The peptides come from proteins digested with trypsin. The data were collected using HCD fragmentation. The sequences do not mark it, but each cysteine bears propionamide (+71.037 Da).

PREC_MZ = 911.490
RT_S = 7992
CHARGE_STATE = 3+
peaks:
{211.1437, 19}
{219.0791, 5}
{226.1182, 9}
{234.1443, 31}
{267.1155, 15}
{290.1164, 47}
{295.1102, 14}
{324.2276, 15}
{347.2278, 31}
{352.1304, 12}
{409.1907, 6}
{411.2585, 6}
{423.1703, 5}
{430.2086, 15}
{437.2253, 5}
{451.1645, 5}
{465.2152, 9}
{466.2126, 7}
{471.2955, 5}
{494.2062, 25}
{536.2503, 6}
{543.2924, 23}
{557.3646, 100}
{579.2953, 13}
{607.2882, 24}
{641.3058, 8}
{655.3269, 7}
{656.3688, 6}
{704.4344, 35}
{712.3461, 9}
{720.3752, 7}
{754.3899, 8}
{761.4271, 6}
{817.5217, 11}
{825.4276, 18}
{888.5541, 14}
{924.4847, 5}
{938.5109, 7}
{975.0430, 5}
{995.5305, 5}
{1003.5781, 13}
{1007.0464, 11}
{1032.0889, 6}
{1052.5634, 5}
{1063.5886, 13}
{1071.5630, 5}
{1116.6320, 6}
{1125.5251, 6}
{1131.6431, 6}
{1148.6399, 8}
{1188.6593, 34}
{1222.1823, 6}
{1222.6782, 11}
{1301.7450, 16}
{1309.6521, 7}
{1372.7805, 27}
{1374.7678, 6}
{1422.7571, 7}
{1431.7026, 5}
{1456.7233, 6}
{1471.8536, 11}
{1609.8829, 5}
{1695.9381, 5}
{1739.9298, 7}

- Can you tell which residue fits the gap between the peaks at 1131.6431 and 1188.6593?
  Taking the difference yields 57.0162, in agreement with glycine (G), residue mass 57.0215.

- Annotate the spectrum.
  234.1443 → y(2)
347.2278 → y(3)
557.3646 → y(5)
704.4344 → y(6)
817.5217 → y(7)
888.5541 → y(8)
1003.5781 → y(9)
1131.6431 → y(10)
1188.6593 → y(11)
1301.7450 → y(12)
1372.7805 → y(13)
1471.8536 → y(14)
1695.9381 → y(16)
1007.0464 → y(19)++
1063.5886 → y(20)++
1148.6399 → y(22)++
1222.1823 → y(23)++
290.1164 → b(3)
494.2062 → b(5)
607.2882 → b(6)
720.3752 → b(7)
1431.7026 → b(14)
975.0430 → y(19)-CH4SO++
226.1182 → b(3)-CH4SO
430.2086 → b(5)-CH4SO
543.2924 → b(6)-CH4SO
466.2126 → a(5)
579.2953 → a(6)
211.1437 → internal-PI
219.0791 → internal-AM[Oxidation]
267.1155 → internal-M[Oxidation]F-CO
295.1102 → internal-M[Oxidation]F
324.2276 → internal-PII
352.1304 → internal-M[Oxidation]FG
411.2585 → internal-PIIS
423.1703 → internal-AM[Oxidation]FG
465.2152 → internal-M[Oxidation]FGI
471.2955 → internal-LFPI
1222.6782 → y(23)++ 13C

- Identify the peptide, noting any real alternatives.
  {"AAM[Oxidation]FGIIGM[Oxidation]ISHVALGQDALFPIISK": 0.99}

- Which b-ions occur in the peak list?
  b3, b5, b6, b7 and b14.